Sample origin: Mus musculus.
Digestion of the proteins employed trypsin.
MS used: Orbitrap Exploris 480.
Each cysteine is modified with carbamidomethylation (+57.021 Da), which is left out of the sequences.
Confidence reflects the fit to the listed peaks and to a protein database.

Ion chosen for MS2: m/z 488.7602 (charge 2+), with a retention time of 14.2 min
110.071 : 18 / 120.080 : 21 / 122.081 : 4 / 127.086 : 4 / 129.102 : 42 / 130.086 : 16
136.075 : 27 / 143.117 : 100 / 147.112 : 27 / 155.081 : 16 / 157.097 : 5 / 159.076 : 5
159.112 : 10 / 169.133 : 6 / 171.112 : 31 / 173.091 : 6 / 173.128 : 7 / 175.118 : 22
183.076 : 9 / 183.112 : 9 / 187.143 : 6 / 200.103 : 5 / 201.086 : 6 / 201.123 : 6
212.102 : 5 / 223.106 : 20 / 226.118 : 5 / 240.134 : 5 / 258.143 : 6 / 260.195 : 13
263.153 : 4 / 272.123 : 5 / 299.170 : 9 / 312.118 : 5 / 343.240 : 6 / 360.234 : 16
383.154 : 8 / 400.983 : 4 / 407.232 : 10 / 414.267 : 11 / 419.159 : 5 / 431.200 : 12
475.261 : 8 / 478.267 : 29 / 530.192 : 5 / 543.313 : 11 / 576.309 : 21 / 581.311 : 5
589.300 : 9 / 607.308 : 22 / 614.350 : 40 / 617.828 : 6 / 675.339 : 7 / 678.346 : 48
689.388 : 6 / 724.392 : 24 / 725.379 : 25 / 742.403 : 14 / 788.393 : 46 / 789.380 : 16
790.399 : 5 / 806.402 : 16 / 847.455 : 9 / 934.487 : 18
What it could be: {"GLQAEAM[Oxidation]LK": 0.99}
Mods: oxidation on M7 | Formula: C41H73N11O14S | Calculated monoisotopic mass: 975.5059 Da | Matched intensity: 58% | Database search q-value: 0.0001 | Taxon: Mus musculus
Annotation:
129.102,y1-18
130.086,y1-17
143.117,a2
147.112,y1
171.112,b2
173.091,internal-AE-28
183.076,internal-AE-18
200.103,internal-QA
201.086,internal-AE
260.195,y2
272.123,internal-AEA
299.170,b3
407.232,y3
414.267,y4-64
419.159,internal-AEAM[Oxidation]
478.267,y4
543.313,y5-64
589.300,y5-18
607.308,y5
614.350,y6-64
678.346,y6
742.403,y7-64
788.393,y7-18
789.380,y7-17
806.402,y7